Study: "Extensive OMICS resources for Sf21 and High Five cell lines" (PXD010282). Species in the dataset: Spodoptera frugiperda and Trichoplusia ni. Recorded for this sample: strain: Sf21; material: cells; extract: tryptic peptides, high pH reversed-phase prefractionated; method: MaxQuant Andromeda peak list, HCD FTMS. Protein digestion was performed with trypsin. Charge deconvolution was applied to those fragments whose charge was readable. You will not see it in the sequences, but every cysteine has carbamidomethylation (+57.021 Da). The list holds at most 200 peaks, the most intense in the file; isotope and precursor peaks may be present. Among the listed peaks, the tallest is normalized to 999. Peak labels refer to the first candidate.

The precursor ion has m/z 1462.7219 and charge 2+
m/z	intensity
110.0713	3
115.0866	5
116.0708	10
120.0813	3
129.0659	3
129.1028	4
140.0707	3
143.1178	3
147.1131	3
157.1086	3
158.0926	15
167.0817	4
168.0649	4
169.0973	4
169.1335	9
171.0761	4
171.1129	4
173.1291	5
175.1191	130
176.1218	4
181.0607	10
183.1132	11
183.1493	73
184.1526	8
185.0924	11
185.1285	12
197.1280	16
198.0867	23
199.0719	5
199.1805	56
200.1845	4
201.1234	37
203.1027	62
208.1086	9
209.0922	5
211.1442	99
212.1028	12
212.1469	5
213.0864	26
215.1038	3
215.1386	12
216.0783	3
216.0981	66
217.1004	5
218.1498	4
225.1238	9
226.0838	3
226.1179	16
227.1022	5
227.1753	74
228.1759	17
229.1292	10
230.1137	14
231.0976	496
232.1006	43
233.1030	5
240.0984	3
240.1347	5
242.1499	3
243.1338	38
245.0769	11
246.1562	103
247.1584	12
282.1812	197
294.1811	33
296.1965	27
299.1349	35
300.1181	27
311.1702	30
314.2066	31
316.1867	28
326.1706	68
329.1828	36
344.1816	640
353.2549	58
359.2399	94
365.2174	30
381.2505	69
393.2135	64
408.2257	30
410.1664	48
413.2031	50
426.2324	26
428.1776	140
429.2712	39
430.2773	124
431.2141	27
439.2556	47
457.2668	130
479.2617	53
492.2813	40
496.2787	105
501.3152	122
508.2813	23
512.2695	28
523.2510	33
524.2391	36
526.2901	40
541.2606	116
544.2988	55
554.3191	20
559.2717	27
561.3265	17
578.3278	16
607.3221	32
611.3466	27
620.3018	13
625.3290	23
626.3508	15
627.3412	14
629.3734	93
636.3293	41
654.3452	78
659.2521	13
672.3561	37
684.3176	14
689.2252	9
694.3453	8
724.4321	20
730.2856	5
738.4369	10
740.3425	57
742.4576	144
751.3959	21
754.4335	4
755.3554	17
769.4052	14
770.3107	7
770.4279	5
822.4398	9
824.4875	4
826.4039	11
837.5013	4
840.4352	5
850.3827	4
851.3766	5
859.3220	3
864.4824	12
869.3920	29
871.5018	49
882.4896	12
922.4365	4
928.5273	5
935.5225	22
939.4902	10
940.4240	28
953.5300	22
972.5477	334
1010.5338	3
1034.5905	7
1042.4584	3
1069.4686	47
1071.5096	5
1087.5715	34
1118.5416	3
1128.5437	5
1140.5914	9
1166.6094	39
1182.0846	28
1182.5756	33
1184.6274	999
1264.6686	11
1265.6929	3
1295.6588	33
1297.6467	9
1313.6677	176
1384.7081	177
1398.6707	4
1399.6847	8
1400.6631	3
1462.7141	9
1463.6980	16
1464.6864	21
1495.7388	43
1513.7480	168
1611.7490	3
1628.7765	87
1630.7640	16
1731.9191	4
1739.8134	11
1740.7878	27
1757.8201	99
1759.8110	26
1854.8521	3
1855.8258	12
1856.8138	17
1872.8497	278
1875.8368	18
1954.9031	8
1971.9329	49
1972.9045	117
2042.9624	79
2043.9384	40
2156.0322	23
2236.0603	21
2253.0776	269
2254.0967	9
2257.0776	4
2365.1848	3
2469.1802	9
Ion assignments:
- 175.12: y1 +R
- 246.16: y2 +A
- 359.24: y3 +L
- 430.28: y4 +A
- 501.32: y5 +A
- 629.37: y6 +Q
- 742.46: y7 +L
- 871.50: y8 +E
- 972.55: y9 +T
- 1087.57: y10 +D
- 1184.63: y11 +P
- 1313.67: y12 +E
- 1384.71: y13 +A
- 1513.75: y14 +E
- 1628.78: y15 +D
- 1757.82: y16 +E
- 1872.85: y17 +D
- 2042.96: y19 +AV
- 2156.03: y20 +L
- 2253.08: y21 +P
- 231.10: b2 +TE
- 344.18: b3 +L
- 457.27: b4 +L
- 544.30: b5 +S
- 672.36: b6 +Q
- 769.41: b7 +P
- 882.49: b8 +L
- 953.53: b9 +A
- 157.11: y1-H2O
- 158.09: y1-NH3
- 229.13: y2-NH3
- 1166.61: y11-H2O
- 1295.66: y12-H2O
- 1495.74: y14-H2O
- 1739.81: y16-H2O
- 1854.85: y17-H2O
- 1855.83: y17-NH3
- 1954.90: y18-NH3
- 2236.06: y21-NH3
- 1118.54: y21-NH3++
- 213.09: b2-H2O
- 326.17: b3-H2O
- 439.26: b4-H2O
- 526.29: b5-H2O
- 654.35: b6-H2O
- 751.40: b7-H2O
- 864.48: b8-H2O
- 935.52: b9-H2O
- 1034.59: b10-H2O
- 203.10: a2
- 316.19: a3
- 429.27: a4
- 1462.71: precursor++
- 143.12: int(AV-CO)
- 171.11: int(AV)
- 173.13: int(LS-CO)
- 183.11: int(LS-H2O)
- 183.15: int(PL-CO)
- 185.13: int(LA)
- 198.09: int(SQ-H2O)
- 199.18: int(LL-CO)
- 201.12: int(LS)
- 209.09: int(EP-H2O)
- 211.14: int(PL)
- 215.10: int(VD)
- 215.14: int(EL-CO)
- 216.10: int(SQ)
- 225.12: int(EL-H2O)
- 226.12: int(QP)
- 227.10: int(EP)
- 227.18: int(LL)
- 242.15: int(LQ)
- 243.13: int(EL)
- 245.08: int(DE)
- 282.18: int(PLA)
- 296.20: int(LLS-H2O)
- 311.17: int(LSQ-H2O)
- 314.21: int(LLS)
- 329.18: int(LSQ)
- 381.25: int(PLAV)
- 426.23: int(LSQP)
- 496.28: int(PLAVD)
- 684.32: int(PDTELQ)
- 176.12: y1 isotope
- 184.15: int(PL-CO) isotope
- 200.18: int(LL-CO) isotope
- 212.15: int(PL) isotope
- 217.10: int(SQ) isotope
- 228.18: int(LL) isotope
- 232.10: b2 isotope
- 233.10: b2 2nd isotope
- 247.16: y2 isotope
- 1856.81: y17-NH3 isotope
- 2254.10: y21 isotope
Match: TELLSQPLAVDEDEAEPDTELQAALAR - 0.99
Mods: none | Theoretical neutral mass: 2923.4298 Da | Precursor mass error: -0.2 ppm | Intensity explained: 77% | Cleavages seen: 25 of 26 | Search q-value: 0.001 | Residues whose order the peaks leave open: T1-E2